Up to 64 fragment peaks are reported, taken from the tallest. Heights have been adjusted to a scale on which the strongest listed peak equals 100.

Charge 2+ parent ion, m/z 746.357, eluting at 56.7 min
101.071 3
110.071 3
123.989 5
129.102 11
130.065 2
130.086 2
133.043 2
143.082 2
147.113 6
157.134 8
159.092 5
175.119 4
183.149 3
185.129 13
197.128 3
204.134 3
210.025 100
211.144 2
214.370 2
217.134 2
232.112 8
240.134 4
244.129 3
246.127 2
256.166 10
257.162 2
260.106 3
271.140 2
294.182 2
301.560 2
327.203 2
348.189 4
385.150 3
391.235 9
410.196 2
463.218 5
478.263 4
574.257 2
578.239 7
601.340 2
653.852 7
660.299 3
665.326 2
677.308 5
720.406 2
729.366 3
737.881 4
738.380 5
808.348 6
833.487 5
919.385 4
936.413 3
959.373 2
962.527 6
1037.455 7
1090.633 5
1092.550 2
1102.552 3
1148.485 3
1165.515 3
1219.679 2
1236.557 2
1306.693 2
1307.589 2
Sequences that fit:
1. ALAAQTQMVDDGSGK: 99%
Modifications: none | Formula: C60H102N18O24S | Monoisotopic mass: 1490.7035 Da | Bonds covered: 12 of 14 | Protein: HP domain-containing protein (DPMN_188841, A0A9D4IBQ5) | Order taken from the database: A1-L2, G12-S13
Ions assigned:
mz,ion
147.113,y(1)
204.134,y(2)
348.189,y(4)
463.218,y(5)
578.239,y(6)
677.308,y(7)
808.348,y(8)
936.413,y(9)
1037.455,y(10)
1165.515,y(11)
1236.557,y(12)
1307.589,y(13)
185.129,b(2)
256.166,b(3)
327.203,b(4)
129.102,y(1)-H2O
130.086,y(1)-NH3
919.385,y(9)-NH3
1148.485,y(11)-NH3
574.257,y(11)-H2O²⁺
157.134,a(2)
271.140,int(AAQ)
101.071,imm Q

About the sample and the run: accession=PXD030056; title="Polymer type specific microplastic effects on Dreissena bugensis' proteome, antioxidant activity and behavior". Species: Dreissena rostriformis bugensis. Recorded for this sample: material: digestive gland. Digest: trypsin. Recorded on Q Exactive HF-X.